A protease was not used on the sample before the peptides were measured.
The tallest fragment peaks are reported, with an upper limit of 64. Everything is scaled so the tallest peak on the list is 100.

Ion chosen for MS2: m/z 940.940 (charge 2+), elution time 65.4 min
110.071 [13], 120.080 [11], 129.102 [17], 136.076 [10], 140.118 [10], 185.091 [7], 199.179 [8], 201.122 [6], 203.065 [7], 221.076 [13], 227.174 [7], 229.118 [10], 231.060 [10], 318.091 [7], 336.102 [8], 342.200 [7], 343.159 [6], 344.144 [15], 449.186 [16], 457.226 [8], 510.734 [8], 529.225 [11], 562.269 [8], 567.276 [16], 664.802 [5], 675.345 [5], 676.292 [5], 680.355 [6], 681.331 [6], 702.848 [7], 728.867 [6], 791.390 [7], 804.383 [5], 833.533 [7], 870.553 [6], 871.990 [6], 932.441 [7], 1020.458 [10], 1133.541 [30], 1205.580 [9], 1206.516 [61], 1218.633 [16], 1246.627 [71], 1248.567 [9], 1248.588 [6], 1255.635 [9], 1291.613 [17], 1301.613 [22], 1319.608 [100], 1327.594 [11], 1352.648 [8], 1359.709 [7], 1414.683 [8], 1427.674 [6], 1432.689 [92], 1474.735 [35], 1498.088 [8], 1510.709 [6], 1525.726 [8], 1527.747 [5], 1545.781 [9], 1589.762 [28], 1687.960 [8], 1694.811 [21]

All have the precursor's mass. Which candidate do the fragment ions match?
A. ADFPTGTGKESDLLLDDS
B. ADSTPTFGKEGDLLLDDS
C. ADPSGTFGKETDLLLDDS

C
The b and y ion matches total 10 for A, 11 for B and 16 for C.

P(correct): 99%
Matched peaks: 1319.608 (b13+); 1432.689 (b14+); 1206.516 (b12+); 1301.613 (b13-H2O+); 1694.811 (y16+); 1291.613 (a13+); 449.186 (y4+); 344.144 (LDD internal); 221.076 (y2+); 529.225 (b6+); 120.080 (imm. F); 231.060 (DD internal); 1020.458 (y9+); 229.118 (DL internal); 1545.781 (b15+); 1205.580 (y11+); 336.102 (y3+); 1414.683 (b14-H2O+); 1352.648 (y12+); 562.269 (y5+); 457.226 (LLDD internal); 199.179 (LL-CO internal); 227.174 (LL internal); 342.200 (DLL internal); 203.065 (y2-H2O+); 318.091 (y3-H2O+); 185.091 (PS internal); 932.441 (precursor-NH3++); 201.122 (DL-CO internal); 1510.709 (y14+); 343.159 (PSGT internal); 676.292 (b7+); 675.345 (y6+); 1527.747 (b15-H2O+)